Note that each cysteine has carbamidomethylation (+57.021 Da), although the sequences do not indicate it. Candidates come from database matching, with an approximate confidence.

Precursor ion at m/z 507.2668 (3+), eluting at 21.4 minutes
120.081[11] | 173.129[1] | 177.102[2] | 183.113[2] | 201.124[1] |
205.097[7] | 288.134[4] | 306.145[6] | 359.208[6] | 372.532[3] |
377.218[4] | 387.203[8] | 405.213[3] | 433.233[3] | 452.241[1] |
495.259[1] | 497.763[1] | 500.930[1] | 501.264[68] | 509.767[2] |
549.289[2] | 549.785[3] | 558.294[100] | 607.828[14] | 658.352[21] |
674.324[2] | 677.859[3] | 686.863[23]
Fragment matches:
509.767: y9²⁺
558.294: y10²⁺
607.828: y11²⁺
658.352: y12²⁺
686.863: y13²⁺
205.097: b2
306.145: b3
405.213: b4
549.289: y10-H2O²⁺
549.785: y10-NH3²⁺
677.859: y13-H2O²⁺
288.134: b3-H2O
387.203: b4-H2O
177.102: a2
377.218: a4
501.264: p-H2O³⁺
173.129: internal TV-CO
183.113: internal TV-H2O
201.124: internal TV
120.081: immonium F
Top hit: FGTVPNGSTEKNIR
Assignment confidence: highly likely
Modified residues: none | Molecular formula: C65H106N20O22 | Monoisotopic mass: 1518.7791 Da | Share of listed intensity explained: 94% | Backbone bonds with an ion: 5 of 13

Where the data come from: Conditions of this sample: run type: standard. Ions fragmented via HCD. Source: synthetic peptides.